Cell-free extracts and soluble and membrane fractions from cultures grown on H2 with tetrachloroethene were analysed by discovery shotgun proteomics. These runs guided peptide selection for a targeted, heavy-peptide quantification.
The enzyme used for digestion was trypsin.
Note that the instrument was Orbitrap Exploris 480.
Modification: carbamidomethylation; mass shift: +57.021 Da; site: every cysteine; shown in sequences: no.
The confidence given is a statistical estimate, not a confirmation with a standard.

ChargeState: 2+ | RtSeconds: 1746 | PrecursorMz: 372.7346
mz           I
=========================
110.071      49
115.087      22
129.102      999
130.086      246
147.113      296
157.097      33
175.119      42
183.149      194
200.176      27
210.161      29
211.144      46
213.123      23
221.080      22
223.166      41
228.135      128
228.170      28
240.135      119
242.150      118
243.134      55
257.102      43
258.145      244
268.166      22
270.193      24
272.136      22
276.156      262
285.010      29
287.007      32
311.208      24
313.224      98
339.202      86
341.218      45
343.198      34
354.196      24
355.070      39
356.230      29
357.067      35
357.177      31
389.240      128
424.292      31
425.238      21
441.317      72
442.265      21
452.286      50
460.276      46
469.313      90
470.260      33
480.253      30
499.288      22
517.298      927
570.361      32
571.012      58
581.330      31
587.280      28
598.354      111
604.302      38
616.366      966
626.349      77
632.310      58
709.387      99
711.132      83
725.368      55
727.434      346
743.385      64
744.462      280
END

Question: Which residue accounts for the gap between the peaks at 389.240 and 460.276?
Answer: Observed difference: 71.036. Matching residue: alanine (A). Residue mass: 71.037.

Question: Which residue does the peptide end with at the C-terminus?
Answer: Lysine, written K.

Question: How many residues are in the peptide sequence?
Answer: Residues: 7.

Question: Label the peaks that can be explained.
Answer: y1 +K at 147.11, y2 +E at 276.16, y3 +I at 389.24, y4 +A at 460.28, y5 +G at 517.30, y6 +V at 616.37, b2 +KV at 228.17, b4 +GA at 356.23, b5 +I at 469.31, b6 +E at 598.35, y1-18 at 129.10, y1-17 at 130.09, y2-18 at 258.15, y4-18 at 442.27, y5-18 at 499.29, b2-18 at 210.16, b2-17 at 211.14, b3-17 at 268.17, b4-17 at 339.20, b5-17 at 452.29, b6-17 at 581.33, a2 at 200.18, a5 at 441.32, a6 at 570.36, precursor at 744.46, int(VG) at 157.10, int(VGA) at 228.14, int(GAI) at 242.15, int(IE) at 243.13, int(VGAI) at 341.22

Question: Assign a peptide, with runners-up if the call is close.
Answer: KVGAIEK
Assignment confidence: almost certain
Lower-ranked matches: n/a

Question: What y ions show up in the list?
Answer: y1, y2, y3, y4, y5 and y6.

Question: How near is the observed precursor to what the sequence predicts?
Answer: Error +0.7 ppm vs. calculated m/z 372.7343.